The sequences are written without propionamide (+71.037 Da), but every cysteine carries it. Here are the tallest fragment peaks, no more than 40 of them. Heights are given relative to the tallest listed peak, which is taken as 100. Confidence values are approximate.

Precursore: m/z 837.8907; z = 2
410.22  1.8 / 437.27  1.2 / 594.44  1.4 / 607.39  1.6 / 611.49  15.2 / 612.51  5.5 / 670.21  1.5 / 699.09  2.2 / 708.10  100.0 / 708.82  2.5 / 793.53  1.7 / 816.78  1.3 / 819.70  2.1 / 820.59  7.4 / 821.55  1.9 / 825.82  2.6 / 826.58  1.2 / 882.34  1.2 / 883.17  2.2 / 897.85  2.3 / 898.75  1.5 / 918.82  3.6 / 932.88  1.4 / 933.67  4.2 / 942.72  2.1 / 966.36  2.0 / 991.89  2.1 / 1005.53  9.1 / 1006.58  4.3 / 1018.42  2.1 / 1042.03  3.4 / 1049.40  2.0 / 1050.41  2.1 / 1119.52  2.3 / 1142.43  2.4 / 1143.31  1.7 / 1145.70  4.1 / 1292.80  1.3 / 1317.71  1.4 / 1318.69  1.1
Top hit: EMPPTNPDWWFVR
Certainty: firm, 99%
Precursor error: +0.5 ppm; Measured neutral mass: 1673.767 Da; Stretches of unproven order: E1-M2, P3-T5, P7-D8, W9-R13
Annotation: y11^2 (708.10), b8 (882.34), y7 (1005.53), y7 13C (1006.58), b9-H2O (1050.41), y8 (1119.52)

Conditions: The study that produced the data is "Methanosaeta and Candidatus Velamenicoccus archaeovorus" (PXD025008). The sample: run type: fraction series; organism: Methanosaeta and Candidatus Velamenicoccus archaeovorus (enrichment culture); material: cells; medium: methanogenic medium with limonene as carbon source; fraction: gel slice 10. Peptides were produced with trypsin as the protease. Measured on LTQ Orbitrap Velos (CID). Fragment m/z values are accurate only to about 0.5.